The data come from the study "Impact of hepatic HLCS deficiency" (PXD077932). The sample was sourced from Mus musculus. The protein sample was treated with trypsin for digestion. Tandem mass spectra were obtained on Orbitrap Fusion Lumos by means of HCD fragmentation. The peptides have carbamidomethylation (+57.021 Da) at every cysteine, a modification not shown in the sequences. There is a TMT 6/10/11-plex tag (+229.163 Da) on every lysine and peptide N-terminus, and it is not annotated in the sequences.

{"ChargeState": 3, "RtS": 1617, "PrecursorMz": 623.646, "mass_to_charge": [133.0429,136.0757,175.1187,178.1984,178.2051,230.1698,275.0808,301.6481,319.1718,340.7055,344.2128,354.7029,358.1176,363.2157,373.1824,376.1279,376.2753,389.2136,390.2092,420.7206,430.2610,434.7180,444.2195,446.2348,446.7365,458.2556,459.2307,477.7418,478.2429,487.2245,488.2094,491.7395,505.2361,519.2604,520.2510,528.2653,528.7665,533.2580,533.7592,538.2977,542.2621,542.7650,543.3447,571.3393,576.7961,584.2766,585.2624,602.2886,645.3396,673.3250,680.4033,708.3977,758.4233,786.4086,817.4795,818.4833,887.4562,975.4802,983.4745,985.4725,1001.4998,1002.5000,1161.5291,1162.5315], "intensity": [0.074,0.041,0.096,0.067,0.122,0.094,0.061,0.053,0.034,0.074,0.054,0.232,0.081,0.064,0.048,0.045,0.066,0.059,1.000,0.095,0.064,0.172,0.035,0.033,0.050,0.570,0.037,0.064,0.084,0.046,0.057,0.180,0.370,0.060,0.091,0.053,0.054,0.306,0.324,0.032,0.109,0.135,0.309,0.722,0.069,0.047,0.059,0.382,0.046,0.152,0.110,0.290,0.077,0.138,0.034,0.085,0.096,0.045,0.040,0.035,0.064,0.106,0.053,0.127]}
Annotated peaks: 133.0429 C(cam) immonium | 175.1187 y1 | 230.1698 tag ion | 275.0808 internal CN | 301.6481 y6^2 | 319.1718 y3 | 344.2128 b1 | 354.7029 b4^2 | 358.1176 internal CNT-H2O | 373.1824 y4-NH3 | 376.1279 internal CNT | 390.2092 y4 | 430.2610 a2 | 434.7180 b5^2 | 458.2556 b2 | 487.2245 y5-H2O | 488.2094 y5-NH3 | 491.7395 b6^2 | 505.2361 y5 | 533.2580 b7-H2O^2 | 533.7592 b7-H2O^2 iso1 | 542.2621 b7^2 | 542.7650 b7^2 iso1 | 543.3447 a3 | 571.3393 b3 | 584.2766 y6-H2O | 585.2624 y6-NH3 | 602.2886 y6 | 673.3250 y7 | 680.4033 a4 | 708.3977 b4 | 786.4086 y8 | 887.4562 y9 | 1001.4998 y10 | 1161.5291 y11
First choice: NNIHCNTIAPN(deam)AGSR [confident, 99%]
PTMs: deamidation on N11; Calculated mass: 1867.9162 Da; Intensity explained: 78%; Cleavages seen: 13 of 14; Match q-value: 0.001; From protein: Peroxisomal multifunctional enzyme type 2 (Hsd17b4, P51660); Location: 185-199; Taxon: Mus musculus; Order taken from the database: G13-S14